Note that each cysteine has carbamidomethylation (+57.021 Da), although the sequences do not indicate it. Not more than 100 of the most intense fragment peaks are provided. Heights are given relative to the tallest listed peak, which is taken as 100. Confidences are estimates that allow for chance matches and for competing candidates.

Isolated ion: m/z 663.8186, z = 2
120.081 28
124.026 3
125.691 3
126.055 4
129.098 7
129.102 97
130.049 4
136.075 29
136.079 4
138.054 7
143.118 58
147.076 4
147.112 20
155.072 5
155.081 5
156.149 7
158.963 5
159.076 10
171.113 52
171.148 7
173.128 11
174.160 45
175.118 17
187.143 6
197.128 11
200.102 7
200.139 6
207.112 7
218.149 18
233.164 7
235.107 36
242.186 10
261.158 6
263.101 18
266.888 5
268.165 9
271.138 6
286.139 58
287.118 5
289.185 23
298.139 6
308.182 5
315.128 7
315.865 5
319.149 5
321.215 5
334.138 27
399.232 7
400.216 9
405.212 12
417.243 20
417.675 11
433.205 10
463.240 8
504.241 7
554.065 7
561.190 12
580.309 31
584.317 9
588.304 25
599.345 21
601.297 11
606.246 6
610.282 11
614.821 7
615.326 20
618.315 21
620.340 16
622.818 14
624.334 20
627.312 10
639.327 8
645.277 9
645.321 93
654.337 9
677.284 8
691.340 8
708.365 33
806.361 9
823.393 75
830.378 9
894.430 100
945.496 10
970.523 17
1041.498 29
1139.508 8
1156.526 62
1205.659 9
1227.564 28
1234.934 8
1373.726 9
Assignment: VADFADQYQAAK
P(correct): 99%
Formula: C59H87N15O20 | Share of listed intensity explained: 59% | Cleavages seen: 11 of 11 | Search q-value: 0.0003 | Neutral mass: 1325.623 Da
Marked peaks:
894.430  y8
129.102  y1-H2O
823.393  y7
1156.526  y10
143.118  a2
286.139  b3
171.113  b2
235.107  internal DF-CO
708.365  y6
580.309  y5
1041.498  y9
136.075  Imm-Y
120.081  Imm-F
1227.564  y11
334.138  internal ADF
289.185  y3
147.112  y1
417.243  y4
218.149  y2
263.101  internal DF
405.212  a4
433.205  b4
400.216  y4-NH3
806.361  y7-NH3
1139.508  y10-NH3
691.340  y6-NH3
504.241  b5
315.128  internal ADQ
399.232  y4-H2O
200.102  internal QA
271.138  internal QAA
200.139  y2-H2O

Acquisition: Proteins were subjected to digestion with trypsin. What were the spectra measured on? Q Exactive HF.